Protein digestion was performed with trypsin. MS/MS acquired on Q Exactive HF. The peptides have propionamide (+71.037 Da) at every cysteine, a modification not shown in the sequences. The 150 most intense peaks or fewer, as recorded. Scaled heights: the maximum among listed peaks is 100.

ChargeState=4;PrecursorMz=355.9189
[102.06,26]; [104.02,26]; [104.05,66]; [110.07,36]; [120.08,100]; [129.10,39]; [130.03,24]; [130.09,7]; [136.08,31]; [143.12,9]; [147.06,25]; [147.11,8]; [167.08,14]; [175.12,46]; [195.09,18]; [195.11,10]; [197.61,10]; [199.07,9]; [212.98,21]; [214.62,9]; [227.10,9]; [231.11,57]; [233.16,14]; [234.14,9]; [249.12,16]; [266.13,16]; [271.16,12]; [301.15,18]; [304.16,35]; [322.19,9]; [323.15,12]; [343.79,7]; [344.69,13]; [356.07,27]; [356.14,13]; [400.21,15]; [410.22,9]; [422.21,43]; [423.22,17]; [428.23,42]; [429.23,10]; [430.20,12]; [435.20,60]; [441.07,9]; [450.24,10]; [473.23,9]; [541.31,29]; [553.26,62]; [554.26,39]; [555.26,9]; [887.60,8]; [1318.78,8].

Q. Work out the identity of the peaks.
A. 147.11 is y1+ +K, 234.14 is y2+ +S, 428.23 is y4+ +GH, 214.62 is y4++, 541.31 is y5+ +L, 271.16 is y5++, 344.69 is y6++ +F, 301.15 is b3+ +KGD, 430.20 is b4+ +E, 129.10 is y1-H2O+, 130.09 is y1-NH3+, 410.22 is y4-H2O+, 400.21 is y7-H2O++, 102.06 is imm E, 110.07 is imm H, 120.08 is imm F, 429.23 is y4+ 13C

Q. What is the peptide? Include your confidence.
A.
  KGDECEFLGHSK (prob. 0.99)

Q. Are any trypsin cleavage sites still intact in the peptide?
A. 1 missed: after K1.

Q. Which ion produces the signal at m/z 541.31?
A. m/z 541.31 is due to y5+, that is, the last 5 residues (LGHSK), charge 1+.